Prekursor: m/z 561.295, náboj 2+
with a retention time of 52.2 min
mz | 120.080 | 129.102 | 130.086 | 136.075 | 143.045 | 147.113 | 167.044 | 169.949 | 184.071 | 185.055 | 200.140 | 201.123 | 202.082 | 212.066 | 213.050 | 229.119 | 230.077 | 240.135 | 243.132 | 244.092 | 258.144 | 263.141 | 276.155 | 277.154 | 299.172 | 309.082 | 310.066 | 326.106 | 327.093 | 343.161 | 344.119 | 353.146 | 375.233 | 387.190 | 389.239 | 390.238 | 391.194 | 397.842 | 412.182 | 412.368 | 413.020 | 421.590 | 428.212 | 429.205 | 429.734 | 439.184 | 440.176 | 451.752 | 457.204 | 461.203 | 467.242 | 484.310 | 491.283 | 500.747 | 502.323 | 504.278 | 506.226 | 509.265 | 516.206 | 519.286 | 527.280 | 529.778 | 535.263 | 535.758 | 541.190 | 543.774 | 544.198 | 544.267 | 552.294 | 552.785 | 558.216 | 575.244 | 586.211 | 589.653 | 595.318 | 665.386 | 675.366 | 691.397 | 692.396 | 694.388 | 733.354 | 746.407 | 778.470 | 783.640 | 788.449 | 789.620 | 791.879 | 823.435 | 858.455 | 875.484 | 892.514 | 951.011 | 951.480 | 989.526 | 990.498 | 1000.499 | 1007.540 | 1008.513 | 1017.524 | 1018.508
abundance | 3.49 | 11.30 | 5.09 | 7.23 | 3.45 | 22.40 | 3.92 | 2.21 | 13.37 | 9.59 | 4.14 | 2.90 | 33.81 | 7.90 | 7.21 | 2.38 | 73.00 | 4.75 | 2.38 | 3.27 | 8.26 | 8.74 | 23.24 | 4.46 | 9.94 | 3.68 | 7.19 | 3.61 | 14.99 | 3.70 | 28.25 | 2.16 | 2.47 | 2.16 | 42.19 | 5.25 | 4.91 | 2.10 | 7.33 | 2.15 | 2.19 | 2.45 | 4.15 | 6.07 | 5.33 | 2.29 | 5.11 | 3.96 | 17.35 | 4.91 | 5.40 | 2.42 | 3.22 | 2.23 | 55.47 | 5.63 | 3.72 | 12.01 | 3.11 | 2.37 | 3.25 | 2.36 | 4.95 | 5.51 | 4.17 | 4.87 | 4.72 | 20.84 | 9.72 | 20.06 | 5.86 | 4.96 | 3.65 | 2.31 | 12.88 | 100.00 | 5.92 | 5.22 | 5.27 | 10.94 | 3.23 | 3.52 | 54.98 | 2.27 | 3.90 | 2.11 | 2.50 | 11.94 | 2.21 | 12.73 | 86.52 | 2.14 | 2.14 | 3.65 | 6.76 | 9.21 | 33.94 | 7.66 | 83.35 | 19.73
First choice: NDNLYLLEK
Posterior probability: 99%
PTMs: none; Chemical formula: C50H80N12O17; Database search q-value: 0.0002; Source protein: Pre-mRNA-splicing factor cwf7 (cwf7, Q9USV3); Measured neutral mass: 1120.575 Da; Residues the ladder does not order: none
Ion assignments: 129.102 is y1-H2O, 130.086 is y1-NH3, 136.075 is imm Y, 147.113 is y1, 202.082 is a2, 212.066 is b2-H2O, 213.050 is b2-NH3, 230.077 is b2, 243.132 is internal-LE, 258.144 is y2-H2O, 276.155 is y2, 277.154 is internal-LY, 326.106 is b3-H2O, 327.093 is b3-NH3, 343.161 is internal-DNL, 344.119 is b3, 389.239 is y3, 390.238 is internal-LYL, 440.176 is b4-NH3, 457.204 is b4, 484.310 is y4-H2O, 502.323 is y4, 504.278 is y8^2, 506.226 is internal-DNLY, 552.294 is p-H2O^2, 552.785 is p-NH3^2, 665.386 is y5, 733.354 is b6, 778.470 is y6, 875.484 is y7-NH3, 892.514 is y7, 989.526 is y8-H2O, 1007.540 is y8

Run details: Species sampled: Schizosaccharomyces pombe. Experimental condition: strain: h- cwf28-TAP::KanMX4; genotype: Cwf28 C-terminally TAP-tagged; material: tandem affinity purification eluate from cells; treatment: bait: Cwf28-TAP; medium: YE + 5S, 32 °C; extract: tandem affinity purification, tryptic digest. Proteolysis was carried out with trypsin. Acquired on LTQ Orbitrap Elite with HCD.